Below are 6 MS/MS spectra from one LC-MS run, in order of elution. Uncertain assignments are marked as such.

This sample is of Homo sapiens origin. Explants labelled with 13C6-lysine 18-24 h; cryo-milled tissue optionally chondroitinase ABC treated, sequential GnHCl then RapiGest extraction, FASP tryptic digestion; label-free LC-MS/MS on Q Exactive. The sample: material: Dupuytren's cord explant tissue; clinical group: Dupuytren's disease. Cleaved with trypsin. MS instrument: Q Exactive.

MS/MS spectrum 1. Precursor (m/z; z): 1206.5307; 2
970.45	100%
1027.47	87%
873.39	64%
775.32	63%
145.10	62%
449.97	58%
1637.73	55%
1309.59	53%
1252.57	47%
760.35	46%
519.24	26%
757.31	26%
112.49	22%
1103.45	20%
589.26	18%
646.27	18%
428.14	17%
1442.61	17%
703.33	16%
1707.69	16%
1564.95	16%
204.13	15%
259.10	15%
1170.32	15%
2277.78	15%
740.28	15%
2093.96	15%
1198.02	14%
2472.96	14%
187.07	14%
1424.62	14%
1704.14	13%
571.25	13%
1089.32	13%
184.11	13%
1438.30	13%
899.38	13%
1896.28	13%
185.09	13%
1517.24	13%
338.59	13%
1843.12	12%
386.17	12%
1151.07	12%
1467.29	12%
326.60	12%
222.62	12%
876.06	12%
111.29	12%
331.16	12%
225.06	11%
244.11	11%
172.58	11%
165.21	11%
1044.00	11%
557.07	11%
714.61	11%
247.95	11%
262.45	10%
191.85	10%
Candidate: no confident match

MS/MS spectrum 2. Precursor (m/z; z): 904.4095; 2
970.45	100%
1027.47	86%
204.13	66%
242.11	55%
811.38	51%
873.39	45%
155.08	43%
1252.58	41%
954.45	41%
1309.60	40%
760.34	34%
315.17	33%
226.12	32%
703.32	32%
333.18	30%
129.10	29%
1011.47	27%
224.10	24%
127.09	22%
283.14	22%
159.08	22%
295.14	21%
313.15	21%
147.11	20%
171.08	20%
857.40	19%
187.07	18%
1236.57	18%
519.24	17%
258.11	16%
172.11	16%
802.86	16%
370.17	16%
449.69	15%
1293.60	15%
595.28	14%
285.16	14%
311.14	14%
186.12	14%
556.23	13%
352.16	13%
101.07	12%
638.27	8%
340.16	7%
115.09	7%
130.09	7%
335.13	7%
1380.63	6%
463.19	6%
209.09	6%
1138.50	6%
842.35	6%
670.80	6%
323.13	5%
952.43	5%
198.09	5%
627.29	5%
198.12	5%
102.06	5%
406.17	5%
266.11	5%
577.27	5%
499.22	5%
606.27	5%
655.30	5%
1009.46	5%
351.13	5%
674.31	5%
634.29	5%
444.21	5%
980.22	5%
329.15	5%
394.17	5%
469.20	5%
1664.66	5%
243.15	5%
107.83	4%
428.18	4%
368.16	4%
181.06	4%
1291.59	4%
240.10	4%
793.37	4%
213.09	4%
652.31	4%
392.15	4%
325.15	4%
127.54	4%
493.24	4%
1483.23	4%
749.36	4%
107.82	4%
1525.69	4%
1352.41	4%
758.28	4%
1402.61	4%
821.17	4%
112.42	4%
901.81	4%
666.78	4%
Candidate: GEPGSAGPQGPP[Oxidation]GPSGEEGK [more likely than not, 70%]; something else [less likely, 30%]
Assigned peaks: {"147.11": "y1", "204.13": "y2", "333.18": "y3", "519.24": "y5", "606.27": "y6", "703.32": "y7", "760.34": "y8", "873.39": "y9", "970.45": "y10", "1027.47": "y11", "1252.58": "y13", "1309.60": "y14", "655.30": "y14(2+)", "1380.63": "y15", "811.38": "y18(2+)", "187.07": "b2", "428.18": "b5", "499.22": "b6", "556.23": "b7", "129.10": "y1-H2O", "130.09": "y1-NH3", "186.12": "y2-H2O", "315.17": "y3-H2O", "444.21": "y4-H2O", "952.43": "y10-H2O", "1009.46": "y11-H2O", "1138.50": "y12-NH3", "1291.59": "y14-H2O", "802.86": "y18-NH3(2+)", "266.11": "b3-H2O", "323.13": "b4-H2O", "159.08": "a2", "127.09": "internal-PG-CO", "155.08": "internal-PG", "171.08": "internal-P[Oxidation]G", "198.12": "internal-PQ-CO", "224.10": "internal-PGS-H2O", "226.12": "internal-PQ", "242.11": "internal-PGS", "283.14": "internal-GPQ", "313.15": "internal-PGSA", "325.15": "internal-GPP[Oxidation]G", "340.16": "internal-GPQG", "370.17": "internal-PGSAG", "493.24": "internal-PQGPP[Oxidation]", "101.07": "imm. Q", "102.06": "imm. E"}

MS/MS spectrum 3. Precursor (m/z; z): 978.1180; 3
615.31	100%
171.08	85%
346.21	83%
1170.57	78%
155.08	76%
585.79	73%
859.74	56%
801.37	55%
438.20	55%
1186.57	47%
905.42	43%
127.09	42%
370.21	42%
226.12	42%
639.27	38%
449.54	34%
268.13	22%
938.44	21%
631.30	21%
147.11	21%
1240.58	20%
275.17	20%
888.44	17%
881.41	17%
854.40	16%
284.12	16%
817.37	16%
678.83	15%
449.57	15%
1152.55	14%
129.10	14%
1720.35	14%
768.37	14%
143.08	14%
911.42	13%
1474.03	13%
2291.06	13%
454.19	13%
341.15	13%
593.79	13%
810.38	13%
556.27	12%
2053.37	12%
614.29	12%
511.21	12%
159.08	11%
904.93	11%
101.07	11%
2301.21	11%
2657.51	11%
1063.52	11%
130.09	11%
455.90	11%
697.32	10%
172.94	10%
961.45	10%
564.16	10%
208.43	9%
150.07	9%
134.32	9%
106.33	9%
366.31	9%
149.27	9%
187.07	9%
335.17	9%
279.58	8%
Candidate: GEPGP[Oxidation]P[Oxidation]GPAGFAGPP[Oxidation]GADGQP[Oxidation]GAKGEPGDAGAK [less likely, 20%]; GEPGPP[Oxidation]GP[Oxidation]AGFAGPP[Oxidation]GADGQP[Oxidation]GAKGEPGDAGAK [less likely, 10%]; something else [more likely than not, 70%]
Assigned peaks (top candidate): {"147.11": "y1", "275.17": "y3", "346.21": "y4", "615.31": "y7", "801.37": "y9", "1170.57": "y13", "585.79": "y13(2+)", "904.93": "y20(2+)", "187.07": "b2", "284.12": "b3", "341.15": "b4", "454.19": "b5", "129.10": "y1-H2O", "130.09": "y1-NH3", "1152.55": "y13-H2O", "2291.06": "y26-H2O", "159.08": "a2", "226.12": "internal-GPA", "268.13": "internal-PGP[Oxidation]", "370.21": "internal-P[Oxidation]GAK", "438.20": "internal-PGP[Oxidation]P[Oxidation]G", "511.21": "internal-PP[Oxidation]GADG", "556.27": "internal-P[Oxidation]GAKGE", "101.07": "imm. Q"}

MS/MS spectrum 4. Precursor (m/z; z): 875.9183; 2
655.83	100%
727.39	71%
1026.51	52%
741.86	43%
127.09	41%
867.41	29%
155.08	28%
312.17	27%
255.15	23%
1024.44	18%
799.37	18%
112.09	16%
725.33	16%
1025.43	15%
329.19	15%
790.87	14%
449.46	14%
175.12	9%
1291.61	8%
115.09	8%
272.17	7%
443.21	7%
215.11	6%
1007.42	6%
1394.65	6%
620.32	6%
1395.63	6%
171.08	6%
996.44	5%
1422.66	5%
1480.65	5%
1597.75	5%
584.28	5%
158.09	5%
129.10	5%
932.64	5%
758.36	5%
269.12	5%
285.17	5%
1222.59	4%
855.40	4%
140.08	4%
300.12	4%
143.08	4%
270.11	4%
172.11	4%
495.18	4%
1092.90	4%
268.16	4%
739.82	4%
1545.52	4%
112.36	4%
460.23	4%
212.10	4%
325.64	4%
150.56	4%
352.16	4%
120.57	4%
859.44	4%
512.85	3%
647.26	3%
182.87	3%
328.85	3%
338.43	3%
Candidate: GPNGDAGRP[Oxidation]GEPGLMGPR [more likely than not, 70%]; something else [less likely, 30%]
Assigned peaks: {"175.12": "y1", "272.17": "y2", "329.19": "y3", "460.23": "y4", "727.39": "y7", "1026.51": "y10", "620.32": "y12(2+)", "655.83": "y13(2+)", "741.86": "y15(2+)", "155.08": "b2", "269.12": "b3", "725.33": "b8", "1024.44": "b11", "1291.61": "b14", "158.09": "y1-NH3", "255.15": "y2-NH3", "312.17": "y3-NH3", "443.21": "y4-NH3", "1222.59": "y12-NH3", "495.18": "b6-NH3", "1007.42": "b11-NH3", "127.09": "a2", "996.44": "a11", "867.41": "parent-NH3(2+)", "143.08": "internal-P[Oxidation]G-CO", "171.08": "internal-P[Oxidation]G", "212.10": "internal-PN", "268.16": "internal-PGL", "285.17": "internal-AGR", "300.12": "internal-P[Oxidation]GE", "112.09": "imm. R-NH3"}

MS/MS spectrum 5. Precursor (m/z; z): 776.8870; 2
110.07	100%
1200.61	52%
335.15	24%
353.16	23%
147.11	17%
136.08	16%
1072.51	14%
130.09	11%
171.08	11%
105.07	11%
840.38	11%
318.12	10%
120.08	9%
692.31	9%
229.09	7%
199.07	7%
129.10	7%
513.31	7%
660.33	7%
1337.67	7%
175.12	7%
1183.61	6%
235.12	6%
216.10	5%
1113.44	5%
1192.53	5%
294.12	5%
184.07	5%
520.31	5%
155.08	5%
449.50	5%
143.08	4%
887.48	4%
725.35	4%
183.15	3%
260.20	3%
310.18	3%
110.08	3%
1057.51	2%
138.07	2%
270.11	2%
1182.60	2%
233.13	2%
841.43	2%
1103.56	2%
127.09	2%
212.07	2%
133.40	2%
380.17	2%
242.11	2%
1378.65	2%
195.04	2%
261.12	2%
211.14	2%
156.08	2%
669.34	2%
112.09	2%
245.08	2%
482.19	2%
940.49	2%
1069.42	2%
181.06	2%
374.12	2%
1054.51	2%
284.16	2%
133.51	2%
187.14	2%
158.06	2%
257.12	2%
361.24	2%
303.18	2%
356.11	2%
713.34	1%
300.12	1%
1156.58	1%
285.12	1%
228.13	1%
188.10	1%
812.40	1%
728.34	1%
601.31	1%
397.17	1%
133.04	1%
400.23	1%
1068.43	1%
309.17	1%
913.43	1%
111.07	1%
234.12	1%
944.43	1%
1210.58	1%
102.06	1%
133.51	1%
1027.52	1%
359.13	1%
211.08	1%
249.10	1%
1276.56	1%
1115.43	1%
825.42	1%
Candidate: SQHPYVLTEDTLK with a sodium ion in place of a proton (+21.982 Da); the site is not settled [highly likely, 90%]
Assigned peaks: {"147.11": "y1", "260.20": "y2", "361.24": "y3", "728.34": "y6", "841.43": "y7", "940.49": "y8", "1103.56": "y9", "1200.61": "y10", "1337.67": "y11", "669.34": "y11(2+)", "216.10": "b2", "353.16": "b3", "825.42": "b7", "1192.53": "b10", "129.10": "y1-H2O", "130.09": "y1-NH3", "1182.60": "y10-H2O", "660.33": "y11-H2O(2+)", "199.07": "b2-NH3", "335.15": "b3-H2O", "1276.56": "b11-NH3", "188.10": "a2", "233.13": "internal-PY-CO", "235.12": "internal-HP", "261.12": "internal-PY", "725.35": "internal-PYVLTE[Cation:Na]", "110.07": "imm. H", "136.08": "imm. Y"}

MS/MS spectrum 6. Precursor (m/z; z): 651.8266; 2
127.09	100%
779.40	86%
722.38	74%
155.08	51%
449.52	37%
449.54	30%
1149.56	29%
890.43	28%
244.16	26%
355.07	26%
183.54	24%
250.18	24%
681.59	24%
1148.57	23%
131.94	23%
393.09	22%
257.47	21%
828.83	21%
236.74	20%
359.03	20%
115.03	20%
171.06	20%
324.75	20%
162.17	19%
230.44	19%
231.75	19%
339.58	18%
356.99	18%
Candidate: GPSGPQGPGGPP[Oxidation]GPK [less likely, 20%]; GPSGPQGP[Oxidation]GGPPGPK [less likely, 20%]; something else [about even, 60%]
Assigned peaks (top candidate): {"244.16": "y2", "722.38": "y8", "779.40": "y9", "1148.57": "y13", "155.08": "b2", "890.43": "y10-NH3", "127.09": "a2", "1149.56": "y13 iso1"}